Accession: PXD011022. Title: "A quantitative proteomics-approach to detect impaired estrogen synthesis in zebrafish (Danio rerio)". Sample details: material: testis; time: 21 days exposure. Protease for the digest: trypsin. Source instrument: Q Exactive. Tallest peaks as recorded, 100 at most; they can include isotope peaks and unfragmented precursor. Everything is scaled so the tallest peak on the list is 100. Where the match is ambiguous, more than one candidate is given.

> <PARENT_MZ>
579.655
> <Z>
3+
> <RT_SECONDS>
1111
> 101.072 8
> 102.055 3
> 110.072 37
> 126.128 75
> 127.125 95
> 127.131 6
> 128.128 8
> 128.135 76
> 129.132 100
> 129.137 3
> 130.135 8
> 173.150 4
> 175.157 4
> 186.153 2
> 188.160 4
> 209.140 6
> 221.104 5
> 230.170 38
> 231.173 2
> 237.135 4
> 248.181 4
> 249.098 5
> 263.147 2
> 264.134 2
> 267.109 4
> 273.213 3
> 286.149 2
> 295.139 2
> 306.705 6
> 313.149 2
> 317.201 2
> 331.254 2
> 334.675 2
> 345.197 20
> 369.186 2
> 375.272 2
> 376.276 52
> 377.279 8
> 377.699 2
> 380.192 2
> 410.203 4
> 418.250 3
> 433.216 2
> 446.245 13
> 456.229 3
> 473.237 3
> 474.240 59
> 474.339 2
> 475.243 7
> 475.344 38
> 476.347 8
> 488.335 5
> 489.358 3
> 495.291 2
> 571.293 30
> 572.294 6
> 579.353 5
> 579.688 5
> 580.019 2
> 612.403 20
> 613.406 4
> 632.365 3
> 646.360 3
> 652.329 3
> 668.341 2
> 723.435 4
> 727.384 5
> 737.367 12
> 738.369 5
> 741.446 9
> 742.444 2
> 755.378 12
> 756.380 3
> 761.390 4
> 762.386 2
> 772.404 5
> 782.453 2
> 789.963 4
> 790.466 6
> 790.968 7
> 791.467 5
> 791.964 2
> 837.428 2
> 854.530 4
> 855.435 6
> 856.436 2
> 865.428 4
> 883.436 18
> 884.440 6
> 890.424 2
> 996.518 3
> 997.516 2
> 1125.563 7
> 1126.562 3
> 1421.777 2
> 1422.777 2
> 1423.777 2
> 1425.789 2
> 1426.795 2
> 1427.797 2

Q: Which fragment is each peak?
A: {"376.28": "y1", "475.34": "y2", "612.40": "y3", "306.71": "y3++", "741.45": "y4", "854.53": "y5", "632.37": "y9++", "345.20": "b1", "474.24": "b2", "571.29": "b3", "668.34": "b4", "755.38": "b5", "883.44": "b6", "996.52": "b7", "1125.56": "b8", "723.44": "y4-H2O", "456.23": "b2-H2O", "737.37": "b5-H2O", "865.43": "b6-H2O", "317.20": "a1", "446.25": "a2", "727.38": "a5", "855.44": "a6", "209.14": "int HV-CO", "237.14": "int HV", "249.10": "int EH-H2O", "267.11": "int EH", "295.14": "int PSQ-H2O", "313.15": "int PSQ", "380.19": "int LEH", "410.20": "int PPSQ", "652.33": "int PPSQLE", "101.07": "Q immonium", "102.06": "E immonium", "110.07": "H immonium", "230.17": "whole tag", "126.13": "reporter", "127.13": "reporter", "127.13": "reporter", "128.13": "reporter", "128.14": "reporter", "129.13": "reporter", "129.14": "reporter", "130.14": "reporter", "231.17": "whole tag M+1", "377.28": "y1 M+1", "475.24": "b2 M+1", "476.35": "y2 M+1", "572.29": "b3 M+1", "613.41": "y3 M+1", "738.37": "b5-H2O M+1", "742.44": "y4 M+1", "756.38": "b5 M+1", "856.44": "a6 M+1", "884.44": "b6 M+1", "997.52": "b7 M+1", "1126.56": "b8 M+1"}

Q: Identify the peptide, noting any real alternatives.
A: (tmt)-DEPPSQLEHVK(tmt)
Match confidence: very strong, 99%

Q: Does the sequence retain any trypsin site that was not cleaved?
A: It has none.